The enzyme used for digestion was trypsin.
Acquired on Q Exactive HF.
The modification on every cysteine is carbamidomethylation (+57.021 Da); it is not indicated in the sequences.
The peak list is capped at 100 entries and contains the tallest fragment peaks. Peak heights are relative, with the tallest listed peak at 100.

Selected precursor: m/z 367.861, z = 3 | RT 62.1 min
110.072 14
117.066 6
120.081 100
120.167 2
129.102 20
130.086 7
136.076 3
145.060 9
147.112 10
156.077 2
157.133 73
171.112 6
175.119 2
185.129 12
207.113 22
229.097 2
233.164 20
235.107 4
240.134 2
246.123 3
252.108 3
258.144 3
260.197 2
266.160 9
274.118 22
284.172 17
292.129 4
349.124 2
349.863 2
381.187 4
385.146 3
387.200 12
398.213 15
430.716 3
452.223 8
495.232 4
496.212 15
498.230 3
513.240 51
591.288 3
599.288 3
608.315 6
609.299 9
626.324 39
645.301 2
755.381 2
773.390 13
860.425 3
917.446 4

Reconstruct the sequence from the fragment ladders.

The precursor at m/z 367.861 with charge 3+ has a neutral mass of 1100.561 Da.

y ions read from the C-terminal end; the starting point is water plus a proton (19.018):
y1 147.112: +128.094 = K
y2 284.172: +137.060 = H
y3 398.213: +114.041 = N
y4 513.240: +115.027 = D
y5 626.324: +113.084 = L/I
y6 773.390: +147.066 = F
y7 860.425: +87.035 = S
y8 917.446: +57.021 = G
From the last y ion to the whole peptide (MH+): 184.12 = a gap (could be A + L/I, in either order)

Putting the steps together: {184.12}GSFLDNHK. This is not a full sequence. L = Leu or Ile.

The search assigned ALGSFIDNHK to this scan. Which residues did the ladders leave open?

- AL: calculated 184.121, observed 184.12
Whole peptide: calculated 1100.561 Da, measured 1100.561.

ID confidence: 99%
Annotation: y1 = 147.112 | y2 = 284.172 | y3 = 398.213 | y4 = 513.240 | y5 = 626.324 | y6 = 773.390 | y6++ = 387.200 | y7 = 860.425 | y7++ = 430.716 | y8 = 917.446 | b2 = 185.129 | y1-H2O = 129.102 | y1-NH3 = 130.086 | y2-H2O = 266.160 | y3-NH3 = 381.187 | y4-H2O = 495.232 | y4-NH3 = 496.212 | y5-H2O = 608.315 | y5-NH3 = 609.299 | y6-H2O = 755.381 | a2 = 157.133 | internal GS-CO = 117.066 | internal GS = 145.060 | internal LG = 171.112 | internal SF-CO = 207.113 | internal SF = 235.107 | internal LGS-H2O = 240.134 | internal NH = 252.108 | internal LGS = 258.144 | internal GSF-H2O = 274.118 | internal GSF = 292.129 | Imm-H = 110.072 | Imm-F = 120.081